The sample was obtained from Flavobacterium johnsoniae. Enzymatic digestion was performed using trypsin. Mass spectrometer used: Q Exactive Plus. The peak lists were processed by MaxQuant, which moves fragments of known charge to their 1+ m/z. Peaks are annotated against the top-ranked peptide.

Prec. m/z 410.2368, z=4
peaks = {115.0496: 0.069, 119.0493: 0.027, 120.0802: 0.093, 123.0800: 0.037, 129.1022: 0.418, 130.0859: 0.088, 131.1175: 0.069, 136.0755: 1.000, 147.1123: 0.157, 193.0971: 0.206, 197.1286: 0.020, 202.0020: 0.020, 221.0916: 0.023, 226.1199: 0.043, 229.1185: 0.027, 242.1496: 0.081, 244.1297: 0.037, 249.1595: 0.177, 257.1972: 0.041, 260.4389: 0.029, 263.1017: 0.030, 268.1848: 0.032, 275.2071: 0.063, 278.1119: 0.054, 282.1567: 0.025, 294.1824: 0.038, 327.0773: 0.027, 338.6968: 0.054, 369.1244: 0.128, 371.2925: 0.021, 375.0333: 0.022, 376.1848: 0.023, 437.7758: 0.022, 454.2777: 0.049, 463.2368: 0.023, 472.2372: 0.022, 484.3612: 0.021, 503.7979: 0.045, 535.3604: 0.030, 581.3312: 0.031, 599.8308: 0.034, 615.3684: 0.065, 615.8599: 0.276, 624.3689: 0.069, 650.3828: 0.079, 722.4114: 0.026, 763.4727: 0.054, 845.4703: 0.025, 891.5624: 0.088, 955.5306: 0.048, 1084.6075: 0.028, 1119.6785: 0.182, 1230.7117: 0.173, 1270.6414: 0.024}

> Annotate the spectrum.
147.1123 -> y1, 275.2071 -> y2, 535.3604 -> y4, 268.1848 -> y4++, 650.3828 -> y5, 763.4727 -> y6, 891.5624 -> y7, 503.7979 -> y8++, 1119.6785 -> y9, 624.3689 -> y10++, 454.2777 -> y11+++, 115.0496 -> b2, 278.1119 -> b3, 129.1022 -> y1-H2O, 130.0859 -> y1-NH3, 257.1972 -> y2-H2O, 437.7758 -> y7-NH3++, 1230.7117 -> y10-NH3, 615.3684 -> y10-H2O++, 615.8599 -> y10-NH3++, 193.0971 -> int GY-CO, 221.0916 -> int GY, 229.1185 -> int ID, 242.1496 -> int LQ, 244.1297 -> int DK, 263.1017 -> int DF, 376.1848 -> int LDF, 472.2372 -> int DKLD, 120.0802 -> imm. F, 136.0755 -> imm. Y

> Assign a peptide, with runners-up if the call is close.
GGYLQIDKLDFIKK - secure

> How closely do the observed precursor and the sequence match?
The calculated m/z comes out at 410.2370, for an error of -0.5 ppm.